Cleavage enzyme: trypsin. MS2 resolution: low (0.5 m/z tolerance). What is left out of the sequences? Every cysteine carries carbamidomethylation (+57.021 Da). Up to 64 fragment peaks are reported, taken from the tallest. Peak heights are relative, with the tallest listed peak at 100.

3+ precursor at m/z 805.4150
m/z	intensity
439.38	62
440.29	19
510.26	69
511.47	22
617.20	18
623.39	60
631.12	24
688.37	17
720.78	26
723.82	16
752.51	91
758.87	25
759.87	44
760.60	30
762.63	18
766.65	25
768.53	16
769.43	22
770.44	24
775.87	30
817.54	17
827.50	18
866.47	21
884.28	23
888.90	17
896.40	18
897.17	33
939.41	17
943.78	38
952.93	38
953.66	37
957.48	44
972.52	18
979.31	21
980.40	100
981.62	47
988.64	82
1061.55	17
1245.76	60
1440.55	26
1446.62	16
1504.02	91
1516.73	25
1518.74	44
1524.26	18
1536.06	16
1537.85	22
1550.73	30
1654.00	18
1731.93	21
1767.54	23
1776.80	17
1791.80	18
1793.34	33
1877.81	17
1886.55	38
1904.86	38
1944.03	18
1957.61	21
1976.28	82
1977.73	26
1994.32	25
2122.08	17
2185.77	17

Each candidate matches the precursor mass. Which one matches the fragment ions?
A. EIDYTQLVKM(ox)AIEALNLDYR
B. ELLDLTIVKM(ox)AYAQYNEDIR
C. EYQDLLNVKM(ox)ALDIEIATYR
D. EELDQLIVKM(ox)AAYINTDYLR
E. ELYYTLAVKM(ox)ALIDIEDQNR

Answer: C

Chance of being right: 0.99
Peak identities: y3 = 439.38; y4 = 510.26; y5 = 623.39; y6 = 752.51; y8 = 980.40; y12++ = 720.78; y17 = 1994.32; y18 = 2122.08; y18++ = 1061.55; b13++ = 775.87; b15 = 1791.80; b15++ = 896.40; b16 = 1904.86; b16++ = 952.93; b17 = 1976.28; b17++ = 988.64; b8-H2O = 957.48; b13-H2O++ = 766.65; b10-H2O++ or b10-NH3++ = 617.20; y19+++ or b6 = 762.63; y3 M+1 = 440.29